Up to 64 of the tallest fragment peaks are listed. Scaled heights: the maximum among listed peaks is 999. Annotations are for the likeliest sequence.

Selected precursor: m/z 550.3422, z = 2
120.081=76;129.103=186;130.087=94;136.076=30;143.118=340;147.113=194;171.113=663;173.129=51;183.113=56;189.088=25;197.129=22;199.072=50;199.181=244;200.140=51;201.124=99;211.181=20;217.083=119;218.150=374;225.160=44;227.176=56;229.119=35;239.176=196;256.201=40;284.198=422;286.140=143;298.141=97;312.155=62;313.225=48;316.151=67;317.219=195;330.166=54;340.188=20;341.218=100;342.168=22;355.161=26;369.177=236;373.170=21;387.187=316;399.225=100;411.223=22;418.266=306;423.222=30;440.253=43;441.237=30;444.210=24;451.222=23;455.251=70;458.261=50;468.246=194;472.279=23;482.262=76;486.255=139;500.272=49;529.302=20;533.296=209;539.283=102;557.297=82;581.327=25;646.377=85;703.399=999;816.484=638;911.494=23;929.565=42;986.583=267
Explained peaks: y1 147.113, y2 218.150, y3 317.219, y4 418.266, y5 533.296, y6 646.377, y7 703.399, y8 816.484, y9 929.565, y10 986.583, b2 171.113, b3 284.198, y1-H2O 129.103, y1-NH3 130.087, y2-H2O 200.140, y2-NH3 201.124, a2 143.118, a3 256.201, internal DT-CO 189.088, internal DT-H2O 199.072, internal II-CO 199.181, internal DT 217.083, internal II 227.176, internal LD 229.119, internal GLD 286.140, internal DTV-H2O 298.141, internal LDT-H2O 312.155, internal DTV 316.151, internal LDT 330.166, internal GIIG 341.218, internal GLDT 387.187, internal IGLD 399.225
Plausible peptides:
#1 IGIIGLDTVAK, probability 0.99
Modifications: none | Matched intensity: 78% | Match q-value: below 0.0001 | From protein: NAD nucleotidase (nadN, A0AAE6ISJ6) | Location: 178-188 | Observed mass: 1098.670 Da

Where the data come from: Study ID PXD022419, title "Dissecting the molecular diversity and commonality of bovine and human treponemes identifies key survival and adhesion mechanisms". Sample conditions: material: cell pellet. Proteins were digested with trypsin. The instrument was Q Exactive.